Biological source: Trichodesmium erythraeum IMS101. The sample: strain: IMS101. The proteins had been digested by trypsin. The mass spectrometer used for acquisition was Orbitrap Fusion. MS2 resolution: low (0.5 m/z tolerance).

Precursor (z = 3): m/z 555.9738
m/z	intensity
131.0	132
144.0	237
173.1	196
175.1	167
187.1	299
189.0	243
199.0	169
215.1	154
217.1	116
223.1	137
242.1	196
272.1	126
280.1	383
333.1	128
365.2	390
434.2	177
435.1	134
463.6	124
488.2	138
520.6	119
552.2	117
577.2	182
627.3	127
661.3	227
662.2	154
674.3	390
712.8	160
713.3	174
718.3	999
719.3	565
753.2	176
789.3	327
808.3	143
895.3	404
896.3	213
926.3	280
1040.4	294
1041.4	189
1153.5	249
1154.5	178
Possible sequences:
1. IQTAVLNHDWVTIR (prob. 0.99)
Elemental formula: C75H120N22O21
Calculated mass: 1664.8998 Da
Intensity explained: 34%
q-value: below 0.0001
Organism: Trichodesmium erythraeum
Explained peaks: 175.1: y1, 242.1: b2, 463.6: y7^2+, 488.2: y4, 520.6: y8^2+, 577.2: y9^2+, 627.3: y10^2+, 674.3: y5, 713.3: y12^2+, 789.3: y6, 926.3: y7, 1040.4: y8, 1041.4: y8 13C, 1153.5: y9, 1154.5: y9 13C